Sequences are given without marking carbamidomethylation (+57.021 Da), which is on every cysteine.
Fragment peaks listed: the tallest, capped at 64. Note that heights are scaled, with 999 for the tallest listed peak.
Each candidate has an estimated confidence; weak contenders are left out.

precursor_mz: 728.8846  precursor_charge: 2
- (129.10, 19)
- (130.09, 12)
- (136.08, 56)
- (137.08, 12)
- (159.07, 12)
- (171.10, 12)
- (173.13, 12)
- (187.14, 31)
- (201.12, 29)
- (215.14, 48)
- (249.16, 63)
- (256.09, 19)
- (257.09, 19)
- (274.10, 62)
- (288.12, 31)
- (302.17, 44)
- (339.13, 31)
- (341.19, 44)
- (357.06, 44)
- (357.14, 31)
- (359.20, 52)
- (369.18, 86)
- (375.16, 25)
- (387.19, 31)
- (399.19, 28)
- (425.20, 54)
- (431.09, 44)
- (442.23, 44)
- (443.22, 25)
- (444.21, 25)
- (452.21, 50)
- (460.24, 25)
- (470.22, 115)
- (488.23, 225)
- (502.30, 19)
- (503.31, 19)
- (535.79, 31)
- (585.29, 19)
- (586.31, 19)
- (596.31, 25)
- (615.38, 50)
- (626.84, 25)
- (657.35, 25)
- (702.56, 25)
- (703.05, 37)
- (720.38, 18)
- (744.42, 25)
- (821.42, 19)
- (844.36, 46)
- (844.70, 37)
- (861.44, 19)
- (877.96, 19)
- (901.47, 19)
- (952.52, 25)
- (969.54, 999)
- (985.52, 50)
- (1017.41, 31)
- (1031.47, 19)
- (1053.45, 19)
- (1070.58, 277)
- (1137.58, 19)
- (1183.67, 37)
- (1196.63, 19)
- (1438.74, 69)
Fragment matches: 129.10 = y1-H2O | 130.09 = y1-NH3 | 187.14 = int LT-CO | 201.12 = int SL | 215.14 = int LT | 256.09 = b3-H2O | 274.10 = b3 | 302.17 = int SLT | 369.18 = b4-H2O | 387.19 = b4 | 460.24 = a5 | 470.22 = b5-H2O | 488.23 = b5 | 502.30 = y4 | 535.79 = y9 2+ | 585.29 = b6 | 596.31 = int PQELQ | 615.38 = y5 | 626.84 = y11-H2O 2+ | 720.38 = precursor-NH3 2+ | 744.42 = y6 | 952.52 = y8-NH3 | 969.54 = y8 | 1070.58 = y9 | 1183.67 = y10 | 1196.63 = b11
Ranking:
1. ADSLTPQELQLNK	0.99
Monoisotopic mass: 1455.7569 Da
Precursor error: -1.6 ppm
Matched intensity: 66%
Backbone bonds with an ion: 8 of 12
Order not shown by the fragments: A1-S3, Q10-L11, N12-K13

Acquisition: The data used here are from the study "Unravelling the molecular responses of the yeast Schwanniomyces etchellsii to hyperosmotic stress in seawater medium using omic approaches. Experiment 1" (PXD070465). Sample details: organism: Schwanniomyces etchellsii; strain: CECT 11406; material: yeast cells. Proteins were proteolysed with trypsin. Measured on TripleTOF 6600+.